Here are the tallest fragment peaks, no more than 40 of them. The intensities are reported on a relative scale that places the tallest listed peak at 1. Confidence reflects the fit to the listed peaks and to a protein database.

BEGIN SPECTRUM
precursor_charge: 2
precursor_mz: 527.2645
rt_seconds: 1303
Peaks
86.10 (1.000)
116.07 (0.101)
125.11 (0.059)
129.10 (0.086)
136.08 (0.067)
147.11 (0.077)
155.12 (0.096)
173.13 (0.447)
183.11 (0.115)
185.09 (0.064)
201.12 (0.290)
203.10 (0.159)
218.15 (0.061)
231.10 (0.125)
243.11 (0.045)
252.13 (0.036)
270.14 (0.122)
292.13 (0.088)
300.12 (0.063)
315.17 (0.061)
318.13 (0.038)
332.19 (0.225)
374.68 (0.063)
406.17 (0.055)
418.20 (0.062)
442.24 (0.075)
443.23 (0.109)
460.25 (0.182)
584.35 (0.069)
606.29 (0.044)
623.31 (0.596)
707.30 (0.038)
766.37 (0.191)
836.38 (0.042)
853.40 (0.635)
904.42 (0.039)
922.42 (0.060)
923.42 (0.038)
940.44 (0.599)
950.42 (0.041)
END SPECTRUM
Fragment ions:
y1: 147.11
y2: 218.15
y3: 332.19
y4: 460.25
y5: 623.31
y6: 766.37
y7: 853.40
y8: 940.44
b2: 201.12
b7: 836.38
y1-H2O: 129.10
y3-NH3: 315.17
y4-H2O: 442.24
y4-NH3: 443.23
y5-NH3: 606.29
y6-H2O++: 374.68
y7-H2O++: 418.20
y8-H2O: 922.42
y8-NH3: 923.42
b2-H2O: 183.11
b3-H2O: 270.14
a2: 173.13
internal SE[Methyl]-CO: 203.10
internal SE[Methyl]: 231.10
internal QN: 243.11
internal YQ: 292.13
internal SSE[Methyl]-H2O: 300.12
internal SSE[Methyl]: 318.13
internal YQN: 406.17
imm. L/I: 86.10
imm. Y: 136.08
Leading candidate: LSSE[Methyl]YQNAK
Posterior probability: 90%
Next best: none
Modified residues: methylation on E4
Formula: C45H72N12O17
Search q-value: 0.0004
Neutral mass: 1052.514 Da
Order not fixed by the main ion series: none

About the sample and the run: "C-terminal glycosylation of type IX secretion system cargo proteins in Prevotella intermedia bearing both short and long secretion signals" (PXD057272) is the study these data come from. Sample: Prevotella intermedia ATCC 25611 = DSM 20706. Sample details: strain: ATCC 25611; medium: brain-heart infusion and tryptic soy broth with hemin, vitamin K and cysteine; time: 24 h growth. Cleaved with trypsin. Instrument | Orbitrap Fusion Lumos.